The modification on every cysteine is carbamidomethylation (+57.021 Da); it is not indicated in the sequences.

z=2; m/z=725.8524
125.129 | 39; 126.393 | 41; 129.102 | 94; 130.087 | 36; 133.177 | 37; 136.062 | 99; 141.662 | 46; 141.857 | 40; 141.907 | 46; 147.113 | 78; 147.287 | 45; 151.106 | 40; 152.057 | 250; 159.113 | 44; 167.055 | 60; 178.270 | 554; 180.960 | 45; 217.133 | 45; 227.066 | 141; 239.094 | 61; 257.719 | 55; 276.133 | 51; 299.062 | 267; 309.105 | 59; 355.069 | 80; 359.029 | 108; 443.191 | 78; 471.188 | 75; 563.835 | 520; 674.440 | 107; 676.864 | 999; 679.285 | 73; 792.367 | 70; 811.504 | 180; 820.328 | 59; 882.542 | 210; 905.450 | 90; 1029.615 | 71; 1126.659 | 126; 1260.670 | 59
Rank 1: (ac)-S(ph)DPFAHLLTSLK
Reliability: confident
Mods: acetylation on the N-terminus and phosphorylation on S1
Monoisotopic mass: 1449.6905 Da
Error: -0.2 ppm
Intensity explained: 55%
Observed mass: 1449.690 Da
Residues the ladder does not order: S1-D2, L7-L11
Fragment ions: {"p-98^2+": 676.864, "y_10^2+": 563.835, "y_8": 882.542, "y_7": 811.504, "b_2-98": 227.066, "y_10": 1126.659, "y_6": 674.440, "y_1-18": 129.102, "b_8-98": 905.450, "y_1": 147.113, "b_4-98": 471.188, "b_6-98": 679.285, "y_9": 1029.615, "b_7-98": 792.367, "y_1-17": 130.087}

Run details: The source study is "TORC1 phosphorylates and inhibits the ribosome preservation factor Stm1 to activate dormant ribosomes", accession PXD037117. The study's record names Saccharomyces cerevisiae and Homo sapiens. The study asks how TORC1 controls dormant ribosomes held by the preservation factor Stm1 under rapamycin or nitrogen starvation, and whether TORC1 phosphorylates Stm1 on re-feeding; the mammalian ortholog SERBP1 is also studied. Experimental condition: extract: phosphopeptides (Fe(III)-IMAC enrichment). MS instrument: Orbitrap Fusion Lumos.